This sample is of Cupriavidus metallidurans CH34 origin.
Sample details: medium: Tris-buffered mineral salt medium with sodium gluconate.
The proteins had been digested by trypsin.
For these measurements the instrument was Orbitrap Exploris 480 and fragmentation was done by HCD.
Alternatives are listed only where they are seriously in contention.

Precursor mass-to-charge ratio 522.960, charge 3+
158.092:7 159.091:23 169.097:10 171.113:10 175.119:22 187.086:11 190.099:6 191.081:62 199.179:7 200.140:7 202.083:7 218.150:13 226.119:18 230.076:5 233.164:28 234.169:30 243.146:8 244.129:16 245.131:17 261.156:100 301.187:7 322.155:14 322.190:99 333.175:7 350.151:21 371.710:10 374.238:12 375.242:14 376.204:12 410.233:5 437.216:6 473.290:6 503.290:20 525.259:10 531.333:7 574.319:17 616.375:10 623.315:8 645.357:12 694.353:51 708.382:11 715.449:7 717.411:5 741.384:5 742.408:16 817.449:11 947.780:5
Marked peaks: y2 +AK at 218.15; y3 +D at 333.18; y5 +GL at 503.29; y6 +A at 574.32; y7 +A at 645.36; y8 +P at 742.41; y8^2 at 371.71; b2 +IG at 171.11; y2-H2O at 200.14; b7-H2O at 708.38
Peptide call: IGFVHATVPAAGLDAK
How sure: strong
Close rivals: none close
PTMs: none
Elemental formula: C72H115N19O20
Share of listed intensity explained: 15%
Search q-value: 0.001
Protein match: Enoyl-CoA hydratase/carnithine racemase (Rmet_0113, Q1LS77)
Residues: 177-192
Taxon: Cupriavidus metallidurans
Measured neutral mass: 1565.858 Da
Stretches of unproven order: I1-G2, F3-V8, G12-L13, A15-K16